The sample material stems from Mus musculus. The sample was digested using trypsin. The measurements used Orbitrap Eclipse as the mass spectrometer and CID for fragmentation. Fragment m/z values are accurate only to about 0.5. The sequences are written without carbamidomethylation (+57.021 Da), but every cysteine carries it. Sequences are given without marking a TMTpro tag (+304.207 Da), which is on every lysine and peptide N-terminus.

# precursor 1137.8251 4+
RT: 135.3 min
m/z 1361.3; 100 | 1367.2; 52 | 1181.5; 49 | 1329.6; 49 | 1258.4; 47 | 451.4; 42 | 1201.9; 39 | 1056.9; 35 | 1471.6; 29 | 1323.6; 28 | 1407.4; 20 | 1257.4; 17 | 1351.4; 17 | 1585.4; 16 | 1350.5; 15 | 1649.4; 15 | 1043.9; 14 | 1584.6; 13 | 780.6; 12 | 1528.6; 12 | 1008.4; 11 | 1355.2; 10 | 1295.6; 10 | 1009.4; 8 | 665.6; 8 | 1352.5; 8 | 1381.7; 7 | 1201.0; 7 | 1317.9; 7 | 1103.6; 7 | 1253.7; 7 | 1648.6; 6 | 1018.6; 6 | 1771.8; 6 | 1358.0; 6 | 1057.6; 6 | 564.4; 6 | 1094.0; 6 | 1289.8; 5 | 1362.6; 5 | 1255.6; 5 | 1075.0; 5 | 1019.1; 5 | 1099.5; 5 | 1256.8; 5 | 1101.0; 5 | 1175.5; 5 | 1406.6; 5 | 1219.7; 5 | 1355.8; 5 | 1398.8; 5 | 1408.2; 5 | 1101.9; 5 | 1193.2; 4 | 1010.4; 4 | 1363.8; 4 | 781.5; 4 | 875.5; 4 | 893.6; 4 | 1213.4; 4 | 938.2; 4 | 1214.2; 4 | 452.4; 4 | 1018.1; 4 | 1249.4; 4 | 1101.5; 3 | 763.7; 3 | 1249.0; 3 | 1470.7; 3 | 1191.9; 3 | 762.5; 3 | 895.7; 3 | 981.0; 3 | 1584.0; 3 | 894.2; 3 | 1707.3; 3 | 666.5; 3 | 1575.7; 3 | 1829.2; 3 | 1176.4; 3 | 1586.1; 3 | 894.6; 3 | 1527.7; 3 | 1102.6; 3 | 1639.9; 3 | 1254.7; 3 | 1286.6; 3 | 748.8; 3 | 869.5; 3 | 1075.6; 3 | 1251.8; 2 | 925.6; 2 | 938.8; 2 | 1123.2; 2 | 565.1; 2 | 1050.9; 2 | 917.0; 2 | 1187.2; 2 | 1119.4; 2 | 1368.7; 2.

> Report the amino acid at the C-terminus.
K, lysine.

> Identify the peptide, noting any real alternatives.
MVDEDQDEEEEKDSILGQLQNLQNMDLDTIK
Conf.: near certain, 99%
Alternatives: nothing close

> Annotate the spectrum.
y1 (451.4) | y27³⁺ or b16²⁺ (1257.4) | b18²⁺ (1350.5) | b12²⁺ (1043.9) | b22²⁺ (1584.6) | y4 (780.6) | y6 (1008.4) | y6+i (1009.4) | y3 (665.6) | y9 (1381.7) | y8 (1253.7) | b23²⁺ (1648.6) | y2 (564.4) | y4+i (781.5) | y5 (893.6) | y1+i (452.4) | y15²⁺ (1018.1) | y3+i (666.5) | y8+i (1254.7)

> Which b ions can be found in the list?
b12, b18, b22 and b23.